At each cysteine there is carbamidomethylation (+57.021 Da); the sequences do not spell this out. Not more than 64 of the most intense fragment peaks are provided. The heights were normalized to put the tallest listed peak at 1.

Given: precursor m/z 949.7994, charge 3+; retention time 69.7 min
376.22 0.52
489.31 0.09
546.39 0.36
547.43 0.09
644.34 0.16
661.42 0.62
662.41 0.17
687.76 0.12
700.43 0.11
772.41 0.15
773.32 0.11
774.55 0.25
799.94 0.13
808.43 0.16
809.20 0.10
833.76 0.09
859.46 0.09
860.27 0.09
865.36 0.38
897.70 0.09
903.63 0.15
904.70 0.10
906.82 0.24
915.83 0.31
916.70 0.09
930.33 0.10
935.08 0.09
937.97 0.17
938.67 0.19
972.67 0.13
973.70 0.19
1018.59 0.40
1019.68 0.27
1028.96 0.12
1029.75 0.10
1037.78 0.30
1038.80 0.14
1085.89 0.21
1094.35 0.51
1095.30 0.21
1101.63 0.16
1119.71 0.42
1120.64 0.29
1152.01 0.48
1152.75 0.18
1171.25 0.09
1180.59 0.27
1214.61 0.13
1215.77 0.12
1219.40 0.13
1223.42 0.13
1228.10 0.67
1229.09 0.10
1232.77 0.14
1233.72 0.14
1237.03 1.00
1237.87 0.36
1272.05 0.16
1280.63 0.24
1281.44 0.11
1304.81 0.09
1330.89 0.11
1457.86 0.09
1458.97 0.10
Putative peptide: DKATDLQSIQDEISALTDEIDGISNR (99%)
Modified residues: none
Formula: C117H195N33O49
Theoretical neutral mass: 2846.3781 Da
Precursor error: -0.6 ppm
Explained intensity: 59%
Bond coverage: 14 of 25
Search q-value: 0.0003
Protein match: Flagellin (hag, P02968)
Residues: 104-129
Protein's organism: Bacillus subtilis
Neutral mass: 2846.376 Da
Order not shown by the fragments: D1-L6, Q10-I13, S14-A15, S24-R26
Annotation: 376.22 = y3 | 489.31 = y4 | 546.39 = y5 | 661.42 = y6 | 774.55 = y7 | 903.63 = y8 | 1018.59 = y9 | 1119.71 = y10 | 1232.77 = y11 | 938.67 = y17^2 | 644.34 = b6 | 772.41 = b7 | 859.46 = b8 | 972.67 = b9 | 1457.86 = b13 | 865.36 = b16^2 | 915.83 = b17^2 | 1037.78 = b19^2 | 1094.35 = b20^2 | 1152.01 = b21^2 | 1237.03 = b23^2 | 1101.63 = y10-H2O | 1171.25 = b22-H2O^2 | 547.43 = y5 13C | 662.41 = y6 13C | 904.70 = y8 13C | 1019.68 = y9 13C | 1120.64 = y10 13C | 1458.97 = b13 13C

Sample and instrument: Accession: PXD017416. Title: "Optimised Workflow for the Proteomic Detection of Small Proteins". The biological source of the sample is Bacillus subtilis subsp. subtilis str. 168. Experimental condition: strain: 168 trp+; material: cells (intracellular proteins); extract: Arg-C digest; method: LTQ Orbitrap Elite, CID. MS2 fragmentation method: CID. The fragment scans are low resolution (about ±0.5 m/z).